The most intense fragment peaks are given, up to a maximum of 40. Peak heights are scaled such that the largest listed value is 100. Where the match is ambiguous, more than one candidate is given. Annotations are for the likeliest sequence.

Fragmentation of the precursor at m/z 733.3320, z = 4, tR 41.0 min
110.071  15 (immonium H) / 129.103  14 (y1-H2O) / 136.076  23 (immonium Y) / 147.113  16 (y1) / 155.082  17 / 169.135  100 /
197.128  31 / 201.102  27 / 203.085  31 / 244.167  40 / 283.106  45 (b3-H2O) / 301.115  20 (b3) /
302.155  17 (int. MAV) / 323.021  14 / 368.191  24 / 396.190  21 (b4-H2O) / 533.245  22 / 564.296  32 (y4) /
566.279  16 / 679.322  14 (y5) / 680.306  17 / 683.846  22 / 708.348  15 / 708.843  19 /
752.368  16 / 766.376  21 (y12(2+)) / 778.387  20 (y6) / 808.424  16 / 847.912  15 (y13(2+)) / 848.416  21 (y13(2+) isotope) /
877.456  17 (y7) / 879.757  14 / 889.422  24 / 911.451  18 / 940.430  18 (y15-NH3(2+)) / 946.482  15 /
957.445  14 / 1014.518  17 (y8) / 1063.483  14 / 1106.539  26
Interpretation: EGNIMAVM(+15.99)ATAMYLQM(+15.99)EHVVDTC(+57.02)RK (prob. 40%); EGNIMAVMATAM(+15.99)YLQM(+15.99)EHVVDTC(+57.02)RK (prob. 30%); EGNIM(+15.99)AVMATAMYLQM(+15.99)EHVVDTC(+57.02)RK (prob. 15%)
The fragments leave the site open.

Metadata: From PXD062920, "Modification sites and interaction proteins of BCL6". The material is from Homo sapiens. Conditions of this sample: material: BCL6 immunocomplex gel band; extract: BCL6 immunoprecipitation, in-gel trypsin digest; treatment: bait: BCL6. For digestion, trypsin was used. The fragmentation method was HCD, and the measurements were made on Orbitrap Fusion Lumos.